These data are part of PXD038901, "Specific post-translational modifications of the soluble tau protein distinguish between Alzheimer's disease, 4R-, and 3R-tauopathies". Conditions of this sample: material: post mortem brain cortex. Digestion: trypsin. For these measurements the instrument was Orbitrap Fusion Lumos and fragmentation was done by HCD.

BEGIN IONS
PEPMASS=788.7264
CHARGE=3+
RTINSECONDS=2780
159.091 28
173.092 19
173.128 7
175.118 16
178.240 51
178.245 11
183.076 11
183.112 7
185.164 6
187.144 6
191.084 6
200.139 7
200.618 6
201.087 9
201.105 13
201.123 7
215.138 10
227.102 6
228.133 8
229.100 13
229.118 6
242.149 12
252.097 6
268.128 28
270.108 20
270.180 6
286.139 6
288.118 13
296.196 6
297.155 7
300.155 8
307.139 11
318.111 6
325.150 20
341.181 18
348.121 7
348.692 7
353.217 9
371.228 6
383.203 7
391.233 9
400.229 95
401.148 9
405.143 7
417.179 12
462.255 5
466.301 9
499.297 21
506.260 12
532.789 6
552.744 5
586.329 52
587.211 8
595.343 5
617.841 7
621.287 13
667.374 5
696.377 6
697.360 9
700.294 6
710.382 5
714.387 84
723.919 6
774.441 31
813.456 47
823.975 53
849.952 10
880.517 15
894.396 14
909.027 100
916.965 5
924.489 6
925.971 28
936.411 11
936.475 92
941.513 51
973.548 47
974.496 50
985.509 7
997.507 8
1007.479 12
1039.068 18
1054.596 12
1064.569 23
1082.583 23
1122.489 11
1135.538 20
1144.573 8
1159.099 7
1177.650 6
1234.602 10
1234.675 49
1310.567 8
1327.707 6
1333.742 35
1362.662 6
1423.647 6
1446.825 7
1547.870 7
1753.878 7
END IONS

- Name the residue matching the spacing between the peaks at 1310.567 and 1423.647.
  That is a gap of 113.080, so it matches leucine or isoleucine (L/I) (residue mass 113.084).

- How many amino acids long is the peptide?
  Number of residues: 22.

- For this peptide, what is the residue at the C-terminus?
  Arginine, written R.

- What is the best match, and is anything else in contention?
  STPMPPPVDDSWLQVQSVPAGR - 99%

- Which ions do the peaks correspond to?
  159.091 = immonium W, 175.118 = y1, 200.618 = y4 2+, 268.128 = b3-H2O, 286.139 = b3, 348.692 = y7-H2O 2+, 383.203 = y4-NH3, 391.233 = int. PPPV, 400.229 = y4, 417.179 = b4, 462.255 = y9-H2O 2+, 499.297 = y5, 506.260 = int. PPPVD, 586.329 = y6, 621.287 = int. PPPVDD, 696.377 = y7-H2O, 697.360 = y7-NH3, 700.294 = int. PVDDSW, 714.387 = y7, 813.456 = y8, 916.965 = y17-H2O 2+, 924.489 = y9-NH3, 925.971 = y17 2+, 941.513 = y9, 974.496 = y18 2+, 1054.596 = y10, 1310.567 = b12, 1327.707 = y12, 1423.647 = b13, 1753.878 = y16

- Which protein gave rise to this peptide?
  Dynamin-1 (DNM1, Q05193), residues 751 to 772.

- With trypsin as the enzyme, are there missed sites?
  None present.

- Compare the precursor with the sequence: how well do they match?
  The deviation from the calculated m/z of 788.7266 is -0.3 ppm.

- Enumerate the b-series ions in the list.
  b3, b4, b12 and b13.